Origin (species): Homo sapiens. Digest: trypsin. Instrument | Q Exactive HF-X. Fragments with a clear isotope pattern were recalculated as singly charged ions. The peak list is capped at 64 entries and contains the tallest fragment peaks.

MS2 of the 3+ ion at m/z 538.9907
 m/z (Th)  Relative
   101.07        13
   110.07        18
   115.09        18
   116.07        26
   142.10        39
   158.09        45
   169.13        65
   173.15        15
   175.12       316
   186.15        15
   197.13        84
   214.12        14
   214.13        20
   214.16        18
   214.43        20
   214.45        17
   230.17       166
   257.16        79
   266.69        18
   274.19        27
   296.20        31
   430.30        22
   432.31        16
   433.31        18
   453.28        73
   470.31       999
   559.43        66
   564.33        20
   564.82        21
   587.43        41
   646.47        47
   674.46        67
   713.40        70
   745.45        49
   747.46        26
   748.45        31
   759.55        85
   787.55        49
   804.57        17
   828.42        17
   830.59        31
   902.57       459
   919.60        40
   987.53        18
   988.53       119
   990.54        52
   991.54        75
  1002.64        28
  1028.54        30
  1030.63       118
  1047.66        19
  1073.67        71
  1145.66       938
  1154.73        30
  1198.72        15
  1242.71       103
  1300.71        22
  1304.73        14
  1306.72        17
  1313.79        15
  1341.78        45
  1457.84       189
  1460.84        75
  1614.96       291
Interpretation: [TMT6plex]-K[TMT6plex]SLDQDPVVR
Probability: 99%
Mods: a TMT 6/10/11-plex tag on the N-terminus and a TMT 6/10/11-plex tag on K1
Calculated mass: 1613.9507 Da
Bond coverage: 9 of 9
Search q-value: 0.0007
Protein: Heat shock protein 105 kDa (HSPH1, Q92598)
Protein positions: 772-781
Protein's organism: Homo sapiens
Measured neutral mass: 1613.950 Da
Order not shown by the fragments: none
Peaks accounted for:
Q immonium	101.07
y(1)-NH3	158.09
internal PV-CO	169.13
y(1)	175.12
internal PV	197.13
intact tag	230.17
y(2)-NH3	257.16
y(2)	274.19
internal PVV	296.20
y(4)-NH3	453.28
y(4)	470.31
a(1)	559.43
b(6)-H2O 2+	564.33
b(6)-NH3 2+	564.82
b(1)	587.43
a(2)	646.47
b(2)	674.46
y(6)	713.40
a(3)	759.55
b(3)	787.55
y(7)	828.42
b(4)	902.57
a(5)	1002.64
y(9)	1028.54
b(5)	1030.63
b(6)	1145.66
b(7)	1242.71
a(8)	1313.79
b(8)	1341.78
p	1614.96